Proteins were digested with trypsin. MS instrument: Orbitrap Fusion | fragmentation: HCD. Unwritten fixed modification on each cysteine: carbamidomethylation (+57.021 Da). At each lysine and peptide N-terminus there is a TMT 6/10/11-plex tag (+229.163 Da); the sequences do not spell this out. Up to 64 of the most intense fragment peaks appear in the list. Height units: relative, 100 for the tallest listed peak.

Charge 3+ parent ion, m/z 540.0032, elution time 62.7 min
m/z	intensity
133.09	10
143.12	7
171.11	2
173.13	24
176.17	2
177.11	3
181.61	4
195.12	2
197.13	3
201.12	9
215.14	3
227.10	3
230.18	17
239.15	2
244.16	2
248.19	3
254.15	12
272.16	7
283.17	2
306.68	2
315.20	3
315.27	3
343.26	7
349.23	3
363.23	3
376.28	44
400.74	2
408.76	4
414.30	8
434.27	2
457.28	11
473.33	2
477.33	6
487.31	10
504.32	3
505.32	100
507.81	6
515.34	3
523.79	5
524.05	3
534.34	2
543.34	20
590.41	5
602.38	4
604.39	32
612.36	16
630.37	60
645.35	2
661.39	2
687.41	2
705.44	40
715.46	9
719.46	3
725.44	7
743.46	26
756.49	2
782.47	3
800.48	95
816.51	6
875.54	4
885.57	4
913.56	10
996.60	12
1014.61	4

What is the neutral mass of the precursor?
With 1.00728 as the proton mass, (m/z − 1.00728) × 3 = 1616.988 Da.

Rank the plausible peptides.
{"GFAVTPPELTK": "very likely"}

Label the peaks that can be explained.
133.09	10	n/a
143.12	7	n/a
171.11	2	n/a
173.13	24	n/a
176.17	2	n/a
177.11	3	n/a
181.61	4	n/a
195.12	2	n/a
197.13	3	n/a
201.12	9	n/a
215.14	3	n/a
227.10	3	n/a
230.18	17	n/a
239.15	2	n/a
244.16	2	n/a
248.19	3	n/a
254.15	12	n/a
272.16	7	n/a
283.17	2	n/a
306.68	2	n/a
315.20	3	n/a
315.27	3	n/a
343.26	7	n/a
349.23	3	n/a
363.23	3	n/a
376.28	44	y1
400.74	2	n/a
408.76	4	y5(2+)
414.30	8	n/a
434.27	2	b2
457.28	11	y6(2+)
473.33	2	n/a
477.33	6	y2
487.31	10	n/a
504.32	3	n/a
505.32	100	n/a
507.81	6	y7(2+)
515.34	3	n/a
523.79	5	n/a
524.05	3	n/a
534.34	2	n/a
543.34	20	n/a
590.41	5	y3
602.38	4	n/a
604.39	32	n/a
612.36	16	n/a
630.37	60	n/a
645.35	2	n/a
661.39	2	n/a
687.41	2	b5-H2O
705.44	40	n/a
715.46	9	n/a
719.46	3	y4
725.44	7	n/a
743.46	26	n/a
756.49	2	n/a
782.47	3	n/a
800.48	95	n/a
816.51	6	y5
875.54	4	n/a
885.57	4	n/a
913.56	10	y6
996.60	12	y7-H2O
1014.61	4	y7

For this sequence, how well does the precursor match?
Theoretical m/z = 539.9921, thus error = +20.6 ppm.

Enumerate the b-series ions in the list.
b2.